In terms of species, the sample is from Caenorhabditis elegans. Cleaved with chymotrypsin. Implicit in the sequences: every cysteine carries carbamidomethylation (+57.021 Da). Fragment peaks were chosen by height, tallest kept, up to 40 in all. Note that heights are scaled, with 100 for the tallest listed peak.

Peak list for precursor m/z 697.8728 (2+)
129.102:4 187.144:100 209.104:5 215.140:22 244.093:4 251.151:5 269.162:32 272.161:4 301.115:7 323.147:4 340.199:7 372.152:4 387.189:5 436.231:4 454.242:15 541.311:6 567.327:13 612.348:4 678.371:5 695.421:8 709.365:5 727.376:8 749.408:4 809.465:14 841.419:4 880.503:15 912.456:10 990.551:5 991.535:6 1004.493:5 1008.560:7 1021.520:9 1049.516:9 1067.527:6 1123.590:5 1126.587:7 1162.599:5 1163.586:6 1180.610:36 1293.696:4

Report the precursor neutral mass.
The neutral mass is 1393.731 Da, from (m/z − 1.00728) × 2.

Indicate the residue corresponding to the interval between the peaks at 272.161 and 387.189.
Difference 115.028, in line with aspartate (D) (residue mass 115.027).

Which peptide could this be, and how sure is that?
* TLGDQANKINAHL	confident

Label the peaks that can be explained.
187.144 = a2+, 209.104 = AH internal, 215.140 = b2+, 244.093 = DQ internal, 251.151 = y2-H2O+, 269.162 = y2+, 272.161 = b3+, 301.115 = GDQ internal, 323.147 = NAH internal, 340.199 = y3+, 372.152 = GDQA internal, 387.189 = b4+, 436.231 = y4-H2O+, 454.242 = y4+, 567.327 = y5+, 695.421 = y6+, 809.465 = y7+, 880.503 = y8+, 991.535 = y9-NH3+, 1008.560 = y9+, 1123.590 = y10+, 1126.587 = b11+, 1162.599 = y11-H2O+, 1163.586 = y11-NH3+, 1180.610 = y11+, 1293.696 = y12+

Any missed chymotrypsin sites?
The count is 1, after L2.

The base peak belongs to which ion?
mz=187.144; ion=a2+; description=the first 2 residues (TL), charge 1+, minus CO

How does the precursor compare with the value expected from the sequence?
Using the theoretical m/z of 697.8730, one obtains an error of -0.2 ppm.

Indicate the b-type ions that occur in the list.
b2, b3, b4 and b11.